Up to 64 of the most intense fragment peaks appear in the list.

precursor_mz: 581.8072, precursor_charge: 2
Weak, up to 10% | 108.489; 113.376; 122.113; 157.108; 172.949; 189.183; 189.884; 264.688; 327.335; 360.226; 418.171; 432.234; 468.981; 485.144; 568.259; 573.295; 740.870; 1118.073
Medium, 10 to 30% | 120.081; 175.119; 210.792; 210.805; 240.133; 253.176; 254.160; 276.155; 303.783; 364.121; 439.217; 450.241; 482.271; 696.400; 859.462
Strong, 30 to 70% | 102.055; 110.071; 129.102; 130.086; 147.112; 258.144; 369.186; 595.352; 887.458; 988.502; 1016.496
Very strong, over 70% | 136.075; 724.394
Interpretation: RPDLIEYEK - 0.99
Modifications: none; Mass error: -2.7 ppm; Explained intensity: 71%; Bond coverage: 7 of 8; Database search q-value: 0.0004; Precursor neutral mass: 1161.600 Da; Peptide ends: one end was not made by the enzyme
What each peak is: y1 147.112 | y2 276.155 | y3 439.217 | y4 568.259 | b2 254.160 | b3 369.186 | b4 482.271 | b5 595.352 | b6 724.394 | b7 887.458 | b8 1016.496 | y1-H2O 129.102 | y1-NH3 130.086 | y2-H2O 258.144 | y8-H2O 988.502 | a6 696.400 | a7 859.462 | prec-NH3^2 573.295 | immonium E 102.055 | immonium Y 136.075

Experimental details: Origin (species): Actinia fragacea. Conditions of this sample: extract: SDT buffer protein extract, trypsin digest. Digestion of the proteins employed trypsin. Instrument | Q Exactive HF.